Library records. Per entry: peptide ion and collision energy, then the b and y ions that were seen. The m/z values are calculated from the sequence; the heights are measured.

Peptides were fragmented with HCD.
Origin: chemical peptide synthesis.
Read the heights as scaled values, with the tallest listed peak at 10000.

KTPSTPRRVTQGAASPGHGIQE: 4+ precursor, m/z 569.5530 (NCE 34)
148.060   10000 = y1
230.150   1095 = b2
258.145   760 = b5(2+)
276.119   2995 = y2
369.182   669 = y7(2+)
437.249   469 = b12(3+)
446.225   1242 = y4
587.643   1377 = y17(3+)
610.662   951 = b18(3+)
629.670   5006 = b19(3+)
667.364   3149 = b20(3+)
682.687   8535 = y20(3+)
716.370   6504 = y21(3+)
737.358   961 = y7
769.924   744 = b15(2+)
846.961   2738 = b17(2+)

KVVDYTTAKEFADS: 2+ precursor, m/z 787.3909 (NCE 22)
221.077   379 = y2
228.171   1090 = b2
292.114   206 = y3
327.239   1165 = b3
439.182   657 = y4
442.266   2954 = b4
568.225   404 = y5
568.303   306 = b10(2+)
605.329   1098 = b5
641.838   1935 = b11(2+)
677.356   3303 = b12(2+)
696.320   994 = y6
706.377   799 = b6
723.343   169 = y13(2+)
734.870   10000 = b13(2+)
767.357   612 = y7
807.425   595 = b7
868.405   891 = y8
878.462   1141 = b8
969.452   1287 = y9
1006.557   641 = b9
1132.516   2120 = y10
1135.599   674 = b10
1247.543   961 = y11
1282.668   212 = b11
1346.611   1709 = y12
1353.705   162 = b12
1445.679   627 = y13

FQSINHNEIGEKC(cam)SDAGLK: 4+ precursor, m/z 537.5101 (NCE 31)
147.113   4243 = y1
260.197   471 = y2
276.134   4719 = b2
317.218   652 = y3
375.676   1729 = y7(2+)
388.255   5337 = y4
439.724   1582 = y8(2+)
519.909   1156 = b13(3+)
519.916   1156 = y14(3+)
532.756   1967 = y10(2+)
557.930   2405 = y15(3+)
589.298   3284 = y11(2+)
590.314   3242 = y6
595.625   569 = y16(3+)
624.635   10000 = y17(3+)
653.819   1030 = y12(2+)
667.322   1589 = y18(3+)
710.840   2554 = y13(2+)
750.345   8374 = y7
779.359   2186 = b13(2+)
779.370   2186 = y14(2+)
836.391   4165 = y15(2+)
878.440   1781 = y8
1064.504   1665 = y10

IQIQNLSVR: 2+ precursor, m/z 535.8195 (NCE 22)
175.119   378 = y1
242.150   7407 = b2
274.187   239 = y2
355.234   1266 = b3
358.706   82 = y6(2+)
361.219   1171 = y3
415.248   647 = y7(2+)
474.303   449 = y4
479.277   1904 = y8(2+)
483.293   293 = b4
588.346   1527 = y5
597.336   178 = b5
710.420   296 = b6
716.405   3420 = y6
797.452   65 = b7
829.489   10000 = y7
896.520   80 = b8
957.548   356 = y8